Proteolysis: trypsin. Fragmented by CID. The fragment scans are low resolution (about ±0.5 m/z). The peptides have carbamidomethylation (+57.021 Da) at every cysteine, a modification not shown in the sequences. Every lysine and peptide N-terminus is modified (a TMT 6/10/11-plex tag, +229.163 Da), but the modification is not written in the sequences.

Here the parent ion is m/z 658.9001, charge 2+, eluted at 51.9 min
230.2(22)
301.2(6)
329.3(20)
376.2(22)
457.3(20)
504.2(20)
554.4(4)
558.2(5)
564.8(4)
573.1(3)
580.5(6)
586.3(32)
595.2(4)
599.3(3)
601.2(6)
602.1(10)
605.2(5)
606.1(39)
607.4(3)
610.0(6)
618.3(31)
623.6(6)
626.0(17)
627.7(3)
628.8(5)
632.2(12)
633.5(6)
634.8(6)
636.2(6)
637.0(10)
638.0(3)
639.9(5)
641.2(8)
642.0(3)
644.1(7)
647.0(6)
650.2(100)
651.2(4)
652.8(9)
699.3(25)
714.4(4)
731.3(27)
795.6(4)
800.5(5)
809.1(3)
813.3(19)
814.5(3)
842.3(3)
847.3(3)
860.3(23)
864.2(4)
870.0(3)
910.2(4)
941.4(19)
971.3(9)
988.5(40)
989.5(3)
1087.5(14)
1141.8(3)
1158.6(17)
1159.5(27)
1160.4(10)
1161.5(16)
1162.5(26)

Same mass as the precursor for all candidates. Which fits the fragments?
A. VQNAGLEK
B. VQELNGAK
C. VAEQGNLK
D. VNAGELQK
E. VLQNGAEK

It is B, VQELNGAK. Matched b and y ions by option: 9 for A, 13 for B, 5 for C, 6 for D and 5 for E.

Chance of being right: 0.99
Peak identities: 376.2: y1 | 504.2: y3 | 618.3: y4 | 731.3: y5 | 860.3: y6 | 988.5: y7 | 329.3: b1 | 457.3: b2 | 586.3: b3 | 699.3: b4 | 813.3: b5 | 941.4: b7 | 601.2: y4-NH3 | 301.2: a1 | 558.2: a3 | 650.2: precursor-H2O++ | 989.5: y7 iso1